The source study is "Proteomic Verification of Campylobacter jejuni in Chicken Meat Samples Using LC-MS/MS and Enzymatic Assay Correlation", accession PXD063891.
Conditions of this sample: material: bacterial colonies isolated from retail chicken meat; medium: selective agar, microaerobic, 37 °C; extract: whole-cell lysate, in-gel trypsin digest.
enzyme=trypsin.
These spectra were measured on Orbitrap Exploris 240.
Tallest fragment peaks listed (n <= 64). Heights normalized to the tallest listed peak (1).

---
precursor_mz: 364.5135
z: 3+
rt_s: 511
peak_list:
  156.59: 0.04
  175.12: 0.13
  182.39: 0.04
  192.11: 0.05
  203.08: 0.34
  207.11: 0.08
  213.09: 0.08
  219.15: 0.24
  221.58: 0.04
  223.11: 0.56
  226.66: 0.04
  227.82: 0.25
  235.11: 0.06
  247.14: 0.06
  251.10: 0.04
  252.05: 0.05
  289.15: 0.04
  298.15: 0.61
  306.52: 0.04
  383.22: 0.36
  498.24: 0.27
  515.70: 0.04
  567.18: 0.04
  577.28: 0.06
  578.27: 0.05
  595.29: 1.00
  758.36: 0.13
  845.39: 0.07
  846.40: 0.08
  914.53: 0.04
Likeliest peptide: VFSYPDAHR (almost certain, 99%)
Monoisotopic mass: 1090.5196 Da | Bond coverage: 7 of 8 | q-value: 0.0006 | Neutral mass: 1090.519 Da
Fragment annotation: y_2(2+) (156.59), y_1 (175.12), y_3(2+) (192.11), int FS-28 (207.11), int PD (213.09), a_2 (219.15), int SY-28 (223.11), int FS (235.11), b_2 (247.14), int SY (251.10), y_5-18(2+) (289.15), y_5(2+) (298.15), y_3 (383.22), y_4 (498.24), y_5-18 (577.28), y_5-17 (578.27), y_5 (595.29), y_6 (758.36), y_7 (845.39)